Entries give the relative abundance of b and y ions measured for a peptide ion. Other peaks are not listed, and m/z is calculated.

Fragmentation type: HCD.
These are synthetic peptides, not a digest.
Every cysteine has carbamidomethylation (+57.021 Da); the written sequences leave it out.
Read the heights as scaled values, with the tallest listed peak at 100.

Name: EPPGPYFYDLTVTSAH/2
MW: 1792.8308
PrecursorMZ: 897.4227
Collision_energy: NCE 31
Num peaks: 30
156.077 100 y(1)
227.114 24 y(2)
314.146 36 y(3)
324.155 6 b(3)
381.177 2 b(4)
415.194 96 y(4)
478.230 1 b(5)
514.262 24 y(5)
577.280 3 y(10)^2
615.310 32 y(6)
641.293 2 b(6)
707.338 27 y(12)^2
728.394 25 y(7)
735.849 4 y(13)^2
784.375 49 y(14)^2
788.361 3 b(7)
832.901 46 y(15)^2
843.421 36 y(8)
951.425 2 b(8)
1006.484 50 y(9)
1066.452 1 b(9)
1153.552 45 y(10)
1179.536 2 b(10)
1280.583 1 b(11)
1316.616 11 y(11)
1379.652 1 b(12)
1413.668 17 y(12)
1470.690 14 y(13)
1567.731 35 b(14)
1567.743 35 y(14)

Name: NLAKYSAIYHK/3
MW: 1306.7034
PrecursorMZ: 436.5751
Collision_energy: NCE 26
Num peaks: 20
147.113 12 y(1)
224.121 2 y(3)^2
228.134 17 b(2)
280.663 9 y(4)^2
284.172 16 y(2)
299.171 3 b(3)
316.182 5 y(5)^2
359.698 6 y(6)^2
441.229 14 y(7)^2
447.235 40 y(3)
505.277 16 y(8)^2
540.795 100 y(9)^2
560.319 25 y(4)
581.306 6 b(10)^2
597.338 32 y(10)^2
631.356 20 y(5)
677.362 5 b(6)
718.388 28 y(6)
748.399 8 b(7)
881.452 50 y(7)

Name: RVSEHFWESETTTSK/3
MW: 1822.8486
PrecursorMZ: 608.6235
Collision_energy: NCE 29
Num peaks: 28
147.113 5 y(1)
234.145 8 y(2)
305.159 37 b(5)^2
335.193 5 y(3)
343.209 1 b(3)
378.693 19 b(6)^2
436.240 4 y(4)
471.733 13 b(7)^2
472.251 22 b(4)
534.746 2 y(9)^2
536.254 17 b(8)^2
537.288 7 y(5)
579.770 4 b(9)^2
609.310 100 b(5)
644.291 6 b(10)^2
666.330 5 y(6)
676.810 2 y(11)^2
694.815 3 b(11)^2
745.339 1 b(12)^2
753.362 24 y(7)
756.379 17 b(6)
784.847 1 y(13)^2
882.405 29 y(8)
942.458 3 b(7)
1068.484 25 y(9)
1071.501 2 b(8)
1215.553 4 y(10)
1287.575 1 b(10)

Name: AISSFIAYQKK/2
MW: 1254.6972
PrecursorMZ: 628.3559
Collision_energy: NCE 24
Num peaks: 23
147.113 7 y(1)
185.128 35 b(2)
272.160 10 b(3)
275.208 6 y(2)
359.193 3 b(4)
403.266 5 y(3)
449.263 3 y(7)^2
492.779 12 y(8)^2
506.261 11 b(5)
536.295 100 y(9)^2
566.330 17 y(4)
592.837 13 y(10)^2
619.345 28 b(6)
637.367 38 y(5)
690.382 5 b(7)
750.451 39 y(6)
853.445 3 b(8)
897.519 22 y(7)
981.504 2 b(9)
984.551 20 y(8)
1071.583 98 y(9)
1109.599 2 b(10)
1184.667 1 y(10)

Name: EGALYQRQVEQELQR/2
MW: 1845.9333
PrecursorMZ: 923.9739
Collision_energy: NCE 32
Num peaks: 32
175.119 41 y(1)
187.071 5 b(2)
258.108 29 b(3)
303.178 7 y(2)
371.193 8 b(4)
416.262 28 y(3)
523.275 2 b(9)^2
534.256 4 b(5)
545.304 7 y(4)
587.796 1 b(10)^2
593.320 7 y(9)^2
651.826 5 b(11)^2
657.350 3 y(10)^2
662.314 2 b(6)
673.363 30 y(5)
716.347 7 b(12)^2
738.881 4 y(11)^2
795.423 3 y(12)^2
802.405 17 y(6)
818.416 10 b(7)
830.942 4 y(13)^2
836.918 2 b(14)^2
859.453 100 y(14)^2
901.474 20 y(7)
946.474 4 b(8)
1029.532 25 y(8)
1045.542 13 b(9)
1174.585 31 b(10)
1302.644 10 b(11)
1431.686 25 b(12)
1544.770 11 b(13)
1672.829 19 b(14)

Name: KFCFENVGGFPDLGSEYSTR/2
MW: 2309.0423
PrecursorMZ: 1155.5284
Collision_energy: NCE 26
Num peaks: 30
175.119 8 y(1)
276.167 7 y(2)
276.171 7 b(2)
363.199 11 y(3)
436.201 8 b(3)
526.262 9 y(4)
583.270 4 b(4)
655.305 5 y(5)
712.312 14 b(5)
799.358 26 y(7)
826.355 11 b(6)
912.442 52 y(8)
925.424 55 b(7)
982.445 13 b(8)
1017.947 6 y(18)^2
1017.949 6 b(18)^2
1027.469 5 y(9)
1039.467 7 b(9)
1091.481 16 y(19)^2
1124.522 100 y(10)
1186.535 43 b(10)
1271.590 17 y(11)
1328.612 20 y(12)
1385.633 91 y(13)
1398.615 25 b(12)
1484.702 17 y(14)
1511.699 5 b(13)
1598.745 22 y(15)
1727.787 9 y(16)
1874.856 7 y(17)

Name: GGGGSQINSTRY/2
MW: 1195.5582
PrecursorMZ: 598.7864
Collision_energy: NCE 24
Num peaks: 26
115.050 1 b(2)
172.072 3 b(3)
182.081 4 y(1)
229.093 9 b(4)
316.125 13 b(5)
338.182 12 y(2)
439.230 14 y(3)
441.227 3 y(7)^2
444.184 15 b(6)
484.743 5 y(8)^2
508.249 42 b(11)^2
513.254 6 y(9)^2
526.262 34 y(4)
541.765 17 y(10)^2
557.268 32 b(7)
570.276 6 y(11)^2
640.305 100 y(5)
671.311 9 b(8)
753.389 55 y(6)
758.343 3 b(9)
859.390 3 b(10)
881.448 25 y(7)
968.480 11 y(8)
1015.492 2 b(11)
1025.501 2 y(9)
1082.522 2 y(10)

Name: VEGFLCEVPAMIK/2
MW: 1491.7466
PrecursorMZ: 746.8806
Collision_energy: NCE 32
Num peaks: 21
147.113 11 y(1)
229.118 43 b(2)
260.197 9 y(2)
286.140 41 b(3)
391.237 10 y(3)
433.208 11 b(4)
462.274 2 y(4)
474.238 9 y(8)^2
530.780 6 y(9)^2
546.292 2 b(5)
559.327 100 y(5)
658.396 22 y(6)
706.323 4 b(6)
787.438 25 y(7)
835.365 4 b(7)
934.434 3 b(8)
947.469 76 y(8)
1060.553 41 y(9)
1207.621 5 y(10)
1264.643 29 y(11)
1393.685 2 y(12)

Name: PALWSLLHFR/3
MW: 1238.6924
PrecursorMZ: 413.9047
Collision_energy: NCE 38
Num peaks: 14
169.097 60 b(2)
175.119 50 y(1)
230.127 35 y(3)^2
282.181 21 b(3)
286.669 6 y(4)^2
322.187 56 y(2)
343.211 5 y(5)^2
386.727 4 y(6)^2
459.246 84 y(3)
555.293 18 b(5)
572.330 67 y(4)
685.414 34 y(5)
772.446 100 y(6)
958.526 49 y(7)

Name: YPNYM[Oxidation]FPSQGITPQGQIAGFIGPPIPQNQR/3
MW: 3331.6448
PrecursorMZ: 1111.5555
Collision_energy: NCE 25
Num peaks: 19
175.119 5 y(1)
417.220 5 y(3)
475.264 52 y(8)^2
503.775 6 y(9)^2
642.332 100 y(5)
685.265 3 b(5)
832.333 13 b(6)
852.469 6 y(7)
949.521 47 y(8)
959.518 13 y(18)^2
1006.543 75 y(9)
1119.627 20 y(10)
1144.477 8 b(9)
1266.695 4 y(11)
1314.582 22 b(11)
1323.717 17 y(12)
1324.701 12 y(25)^2
1394.754 8 y(13)
1415.630 35 b(12)

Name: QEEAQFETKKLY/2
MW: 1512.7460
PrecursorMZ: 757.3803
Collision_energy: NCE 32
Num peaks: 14
182.081 68 y(1)
258.108 92 b(2)
295.165 60 y(2)
387.151 68 b(3)
423.260 100 y(3)
458.188 60 b(4)
551.355 33 y(4)
652.403 56 y(5)
666.843 20 b(11)^2
781.445 34 y(6)
928.514 97 y(7)
1056.572 21 y(8)
1127.609 50 y(9)
1256.652 50 y(10)

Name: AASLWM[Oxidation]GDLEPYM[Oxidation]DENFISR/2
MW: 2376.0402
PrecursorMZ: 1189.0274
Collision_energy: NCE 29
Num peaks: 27
175.119 5 y(1)
230.114 7 b(3)
262.151 13 y(2)
343.198 6 b(4)
375.235 9 y(3)
522.303 5 y(4)
529.277 10 b(5)
636.346 6 y(5)
644.287 4 y(10)^2
676.312 8 b(6)
733.334 2 b(7)
765.389 8 y(6)
848.361 8 b(8)
880.416 8 y(7)
924.893 3 y(15)^2
961.445 5 b(9)
1017.932 8 y(16)^2
1027.451 6 y(8)
1090.487 8 b(10)
1190.515 3 y(9)
1287.567 100 y(10)
1350.604 1 b(12)
1416.610 21 y(11)
1529.694 9 y(12)
1644.721 4 y(13)
1701.742 16 y(14)
1848.778 6 y(15)

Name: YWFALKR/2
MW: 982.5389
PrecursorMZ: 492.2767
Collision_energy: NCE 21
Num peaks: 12
175.119 5 y(1)
303.214 3 y(2)
317.705 8 y(5)^2
350.150 49 b(2)
410.745 18 y(6)^2
416.298 7 y(3)
487.335 25 y(4)
497.218 7 b(3)
568.255 3 b(4)
634.404 100 y(5)
681.340 2 b(5)
820.483 7 y(6)

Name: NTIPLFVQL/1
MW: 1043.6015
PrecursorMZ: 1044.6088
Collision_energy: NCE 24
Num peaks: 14
216.098 1 b(2)
260.160 2 y(2)
329.182 4 b(3)
359.229 1 y(3)
426.235 2 b(4)
506.297 3 y(4)
539.319 3 b(5)
619.381 1 y(5)
686.387 12 b(6)
716.434 100 y(6)
785.456 20 b(7)
829.518 5 y(7)
913.514 9 b(8)
930.566 1 y(8)